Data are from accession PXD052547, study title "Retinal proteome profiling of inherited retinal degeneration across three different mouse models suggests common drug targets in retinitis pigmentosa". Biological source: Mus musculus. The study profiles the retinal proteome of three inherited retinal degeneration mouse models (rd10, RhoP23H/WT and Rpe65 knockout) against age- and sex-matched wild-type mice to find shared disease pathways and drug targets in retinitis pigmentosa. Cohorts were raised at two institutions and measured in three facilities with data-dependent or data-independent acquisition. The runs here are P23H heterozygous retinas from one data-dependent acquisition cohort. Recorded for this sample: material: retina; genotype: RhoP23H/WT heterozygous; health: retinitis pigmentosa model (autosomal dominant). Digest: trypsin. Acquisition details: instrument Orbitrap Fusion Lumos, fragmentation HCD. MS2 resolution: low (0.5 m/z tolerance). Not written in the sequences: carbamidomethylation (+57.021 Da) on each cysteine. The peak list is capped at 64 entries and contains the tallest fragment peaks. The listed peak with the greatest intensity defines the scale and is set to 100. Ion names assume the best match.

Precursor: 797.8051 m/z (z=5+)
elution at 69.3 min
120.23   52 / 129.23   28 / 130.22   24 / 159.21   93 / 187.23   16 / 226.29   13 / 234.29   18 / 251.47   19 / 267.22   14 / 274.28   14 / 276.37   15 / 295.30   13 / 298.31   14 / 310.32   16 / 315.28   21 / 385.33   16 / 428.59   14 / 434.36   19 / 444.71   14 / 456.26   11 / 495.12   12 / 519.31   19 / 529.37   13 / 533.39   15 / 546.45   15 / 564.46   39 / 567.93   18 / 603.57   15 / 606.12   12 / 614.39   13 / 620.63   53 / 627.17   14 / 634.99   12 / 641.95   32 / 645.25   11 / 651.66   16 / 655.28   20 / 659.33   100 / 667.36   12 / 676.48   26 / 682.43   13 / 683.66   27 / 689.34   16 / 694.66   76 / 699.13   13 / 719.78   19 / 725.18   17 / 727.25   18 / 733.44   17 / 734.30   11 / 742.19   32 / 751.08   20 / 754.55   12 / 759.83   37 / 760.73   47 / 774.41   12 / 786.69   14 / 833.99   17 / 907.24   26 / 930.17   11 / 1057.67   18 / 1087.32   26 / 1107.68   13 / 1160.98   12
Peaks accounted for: [(234.29, "y2"), (434.36, "y4"), (533.39, "y5"), (1057.67, "y10"), (694.66, "y13²⁺"), (907.24, "y16²⁺"), (1107.68, "y19²⁺"), (564.46, "b5"), (751.08, "b14²⁺"), (786.69, "b15²⁺"), (930.17, "b18²⁺"), (1087.32, "b20²⁺"), (1160.98, "b21²⁺"), (129.23, "y1-H2O"), (546.45, "b5-H2O or b10²⁺"), (620.63, "b18³⁺ or y6"), (120.23, "Imm-F"), (159.21, "Imm-W")]
Interpretation: KVQHAPPEM[+15.9949]GPQPSAEASWQFFMSDKPLNLSVSLSK
P(correct): 0.98
Other candidates: none close
Monoisotopic mass: 3983.9550 Da; Mass error: +8.6 ppm; Matched intensity: 38%; Bonds covered: 12 of 35; Protein: S-arrestin (Sag, P20443); Measured neutral mass: 3983.989 Da